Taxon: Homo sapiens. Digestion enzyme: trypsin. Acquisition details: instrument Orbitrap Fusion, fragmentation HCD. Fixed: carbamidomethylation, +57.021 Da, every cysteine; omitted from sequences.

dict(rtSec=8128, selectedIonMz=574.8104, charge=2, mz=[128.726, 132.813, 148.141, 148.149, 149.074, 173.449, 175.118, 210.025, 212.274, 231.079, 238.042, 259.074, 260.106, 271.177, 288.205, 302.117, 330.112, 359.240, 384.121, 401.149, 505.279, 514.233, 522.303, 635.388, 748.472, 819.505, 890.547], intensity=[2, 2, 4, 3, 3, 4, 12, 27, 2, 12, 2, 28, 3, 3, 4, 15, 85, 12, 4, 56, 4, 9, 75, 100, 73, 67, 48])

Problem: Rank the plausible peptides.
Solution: M[Oxidation]Q[Ammonia-loss]AALLYALR
Probability: 0.90

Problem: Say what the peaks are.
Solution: 175.118 = y1, 288.205 = y2, 359.240 = y3, 522.303 = y4, 635.388 = y5, 748.472 = y6, 819.505 = y7, 890.547 = y8, 259.074 = b2, 330.112 = b3, 401.149 = b4, 514.233 = b5, 271.177 = y2-NH3, 505.279 = y4-NH3, 384.121 = b4-NH3, 231.079 = a2, 302.117 = a3

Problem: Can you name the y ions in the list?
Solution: y1, y2, y3, y4, y5, y6, y7 and y8.